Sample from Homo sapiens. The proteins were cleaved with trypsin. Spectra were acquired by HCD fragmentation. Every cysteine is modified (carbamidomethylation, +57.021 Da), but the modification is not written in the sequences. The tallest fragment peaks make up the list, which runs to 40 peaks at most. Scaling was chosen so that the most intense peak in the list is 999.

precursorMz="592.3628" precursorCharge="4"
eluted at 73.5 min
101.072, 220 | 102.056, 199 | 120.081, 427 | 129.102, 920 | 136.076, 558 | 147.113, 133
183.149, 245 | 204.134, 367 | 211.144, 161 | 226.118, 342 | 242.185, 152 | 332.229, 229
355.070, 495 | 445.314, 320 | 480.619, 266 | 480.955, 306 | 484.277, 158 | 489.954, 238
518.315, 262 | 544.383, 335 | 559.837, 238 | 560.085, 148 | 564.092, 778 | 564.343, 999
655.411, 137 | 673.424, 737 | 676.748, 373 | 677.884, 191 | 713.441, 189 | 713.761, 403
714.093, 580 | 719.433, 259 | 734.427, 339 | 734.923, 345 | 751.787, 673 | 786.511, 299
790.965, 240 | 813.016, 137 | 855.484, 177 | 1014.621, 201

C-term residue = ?
The residue is lysine (K).

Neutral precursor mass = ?
A neutral mass of 2365.422 Da follows from (m/z − 1.00728) × 4.

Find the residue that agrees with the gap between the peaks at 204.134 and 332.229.
A gap of 128.095 fits lysine (K), residue mass 128.095.

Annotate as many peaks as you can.
147.113	y1 +K
204.134	y2 +G
332.229	y3 +K
445.314	y4 +L
544.383	y5 +V
673.424	y6 +E
786.511	y7 +I
1014.621	y18^2
676.748	y18^3
719.433	y19^3 +Q
751.787	y20^3 +P
564.092	y20^4
211.144	b2 +LP
734.427	b13^2
489.954	b13^3
790.965	b14^2 +L
129.102	y1-H2O
655.411	y6-H2O
183.149	a2
226.118	int PQ
242.185	int LK
484.277	int QLIE
101.072	imm(Q)
102.056	imm(E)
120.081	imm(F)
564.343	y20^4 iso1
734.923	b13^2 iso1

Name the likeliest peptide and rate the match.
LPQGLSFAKRLQQLIEVLKGK
Assignment confidence: 99%